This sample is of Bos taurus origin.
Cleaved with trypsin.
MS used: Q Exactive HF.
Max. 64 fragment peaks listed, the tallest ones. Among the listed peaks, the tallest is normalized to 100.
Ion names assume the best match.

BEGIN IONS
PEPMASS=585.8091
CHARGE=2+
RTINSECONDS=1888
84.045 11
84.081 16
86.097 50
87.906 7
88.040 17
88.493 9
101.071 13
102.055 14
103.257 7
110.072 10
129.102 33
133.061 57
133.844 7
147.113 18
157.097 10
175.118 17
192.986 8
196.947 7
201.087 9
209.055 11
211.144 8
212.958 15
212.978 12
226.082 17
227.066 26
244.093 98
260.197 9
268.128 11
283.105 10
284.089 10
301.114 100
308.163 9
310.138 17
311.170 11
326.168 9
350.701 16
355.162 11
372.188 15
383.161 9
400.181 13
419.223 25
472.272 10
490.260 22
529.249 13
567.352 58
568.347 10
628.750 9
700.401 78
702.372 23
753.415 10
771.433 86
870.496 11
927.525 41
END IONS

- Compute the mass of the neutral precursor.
  M = (m/z − 1.00728) × 2 = 1169.604 Da.

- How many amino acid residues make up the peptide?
  It contains 12 residues.

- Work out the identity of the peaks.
    147.11 y1
  419.22 y4
  490.26 y5
  700.40 y7
  350.70 y7²⁺
  771.43 y8
  870.50 y9
  927.53 y10
  244.09 b2
  301.11 b3
  400.18 b4
  129.10 y1-H2O
  753.42 y8-H2O
  226.08 b2-H2O
  227.07 b2-NH3
  283.11 b3-H2O
  284.09 b3-NH3
  383.16 b4-NH3
  88.04 a1
  372.19 a4
  157.10 int GV
  211.14 int PL
  84.05 imm(Q-NH3)
  84.08 imm(K-NH3)
  86.10 imm(L/I)
  101.07 imm(Q)

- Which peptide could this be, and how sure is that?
  DQGVAPLAGTNK (confidence 0.99)

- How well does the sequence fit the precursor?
  Error -0.3 ppm vs. calculated m/z 585.8093.

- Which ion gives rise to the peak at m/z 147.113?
  The ion y1 gives the peak at m/z 147.113; it corresponds to the last residue (K), charge 1+.